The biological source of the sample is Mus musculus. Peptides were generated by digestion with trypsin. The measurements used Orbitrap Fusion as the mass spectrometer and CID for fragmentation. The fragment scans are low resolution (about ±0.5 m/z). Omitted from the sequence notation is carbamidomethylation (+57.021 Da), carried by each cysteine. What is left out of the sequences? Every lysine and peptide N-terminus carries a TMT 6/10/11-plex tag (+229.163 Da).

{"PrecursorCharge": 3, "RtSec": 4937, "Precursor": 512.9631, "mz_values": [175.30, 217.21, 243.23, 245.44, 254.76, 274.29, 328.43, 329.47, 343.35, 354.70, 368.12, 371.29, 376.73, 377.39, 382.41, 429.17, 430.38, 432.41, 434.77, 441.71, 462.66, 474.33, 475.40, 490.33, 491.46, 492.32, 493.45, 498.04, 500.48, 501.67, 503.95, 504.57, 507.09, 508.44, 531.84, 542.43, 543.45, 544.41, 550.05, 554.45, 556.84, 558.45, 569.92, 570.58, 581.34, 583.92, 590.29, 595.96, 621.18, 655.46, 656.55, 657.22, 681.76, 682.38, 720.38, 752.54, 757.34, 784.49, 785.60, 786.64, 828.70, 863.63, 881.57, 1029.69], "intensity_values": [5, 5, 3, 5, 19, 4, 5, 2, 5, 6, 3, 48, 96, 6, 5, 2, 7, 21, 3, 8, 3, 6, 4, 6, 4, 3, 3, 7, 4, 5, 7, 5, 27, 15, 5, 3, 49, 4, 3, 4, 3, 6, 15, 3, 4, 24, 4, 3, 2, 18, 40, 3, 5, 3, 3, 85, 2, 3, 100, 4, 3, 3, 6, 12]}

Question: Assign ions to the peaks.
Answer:
- 175.30: y_1
- 274.29: y_2
- 371.29: y_3
- 508.44: y_4
- 254.76: y_4^2
- 655.46: y_5
- 328.43: y_5^2
- 752.54: y_6
- 376.73: y_6^2
- 881.57: y_7
- 498.04: y_8^2
- 554.45: y_9^2
- 430.38: b_2
- 543.45: b_3
- 656.55: b_4
- 785.60: b_5
- 1029.69: b_7
- 583.92: b_8^2
- 432.41: y_7-H2O^2
- 441.71: y_7^2 or b_6^2
- 507.09: p-H2O^3
- 544.41: b_3 13C
- 786.64: b_5 13C

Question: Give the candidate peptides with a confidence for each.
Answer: AEILEPFHPVR (near certain, 99%)